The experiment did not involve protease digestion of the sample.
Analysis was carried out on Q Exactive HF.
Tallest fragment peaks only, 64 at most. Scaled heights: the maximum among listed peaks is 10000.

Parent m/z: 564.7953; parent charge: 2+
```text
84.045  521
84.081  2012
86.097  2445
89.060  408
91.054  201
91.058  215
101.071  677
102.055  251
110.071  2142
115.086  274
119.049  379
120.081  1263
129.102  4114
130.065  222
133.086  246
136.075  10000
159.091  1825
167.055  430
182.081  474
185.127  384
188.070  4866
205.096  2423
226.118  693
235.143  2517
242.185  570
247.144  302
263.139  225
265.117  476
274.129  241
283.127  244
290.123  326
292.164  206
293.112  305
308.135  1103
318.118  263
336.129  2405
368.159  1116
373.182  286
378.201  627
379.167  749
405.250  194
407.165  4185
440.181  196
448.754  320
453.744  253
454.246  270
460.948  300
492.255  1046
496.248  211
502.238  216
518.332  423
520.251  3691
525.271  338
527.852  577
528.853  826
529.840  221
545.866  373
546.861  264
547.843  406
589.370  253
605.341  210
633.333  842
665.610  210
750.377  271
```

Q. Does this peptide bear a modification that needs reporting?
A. Yes, modified as follows: cyclisation to pyroglutamate on the N-terminus.

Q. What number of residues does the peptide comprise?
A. It has 9 residues.

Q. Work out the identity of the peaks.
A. 205.096 = y1 +W, 368.159 = y2 +Y, 336.129 = b3 +[Gln->pyro-Glu]-QSH, 407.165 = b4 +A, 520.251 = b5 +L, 633.333 = b6 +L, 318.118 = b3-H2O, 502.238 = b5-H2O, 453.744 = b8-H2O++, 84.045 = a1, 308.135 = a3, 492.255 = a5, 605.341 = a6, 185.127 = int AL, 242.185 = int LK, 292.164 = int KY, 405.250 = int LKY, 518.332 = int LLKY, 84.081 = immonium K-NH3, 86.097 = immonium L/I, 101.071 = immonium Q, 110.071 = immonium H, 136.075 = immonium Y, 159.091 = immonium W, 454.246 = b8-H2O++ isotope

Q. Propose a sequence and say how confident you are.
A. [Gln->pyro-Glu]-QSHALLKYW, probability 0.99

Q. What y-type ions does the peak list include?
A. y1 and y2.

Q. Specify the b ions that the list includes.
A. b3, b4, b5 and b6.

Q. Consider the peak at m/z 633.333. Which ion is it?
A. m/z 633.333 is b6: the first 6 residues (QSHALL), charge 1+.